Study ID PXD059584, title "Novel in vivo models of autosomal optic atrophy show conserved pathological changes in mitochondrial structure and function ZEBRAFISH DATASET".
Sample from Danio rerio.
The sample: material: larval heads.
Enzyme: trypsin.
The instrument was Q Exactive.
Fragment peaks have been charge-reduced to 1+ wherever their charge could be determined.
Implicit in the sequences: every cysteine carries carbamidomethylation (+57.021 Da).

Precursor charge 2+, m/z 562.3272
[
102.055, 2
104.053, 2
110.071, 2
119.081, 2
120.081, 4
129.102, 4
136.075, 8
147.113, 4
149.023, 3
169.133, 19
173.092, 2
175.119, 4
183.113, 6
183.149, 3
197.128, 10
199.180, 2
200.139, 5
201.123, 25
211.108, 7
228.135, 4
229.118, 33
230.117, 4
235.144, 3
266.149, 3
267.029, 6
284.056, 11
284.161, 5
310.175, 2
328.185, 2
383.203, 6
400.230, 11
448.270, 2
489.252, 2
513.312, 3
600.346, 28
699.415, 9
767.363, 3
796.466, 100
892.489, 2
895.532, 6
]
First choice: EVVPVSIPQR
Confidence: 99%
Also possible: n/a
Mods: none
Calculated mass: 1122.6397 Da
Bonds covered: 7 of 9
From protein: Acetyl-CoA acetyltransferase, mitochondrial (acat1, Q6AZA0)
Position in protein: 227-236
Species: Danio rerio
Precursor neutral mass: 1122.640 Da
Identified fragments: 175.119 y1, 400.230 y3, 513.312 y4, 600.346 y5, 699.415 y6, 796.466 y7, 895.532 y8, 448.270 y8++, 229.118 b2, 328.185 b3, 383.203 y3-NH3, 211.108 b2-H2O, 310.175 b3-H2O, 102.055 a1, 201.123 a2, 169.133 internal-VP-CO, 197.128 internal-VP, 266.149 internal-PVS-H2O, 284.161 internal-PVS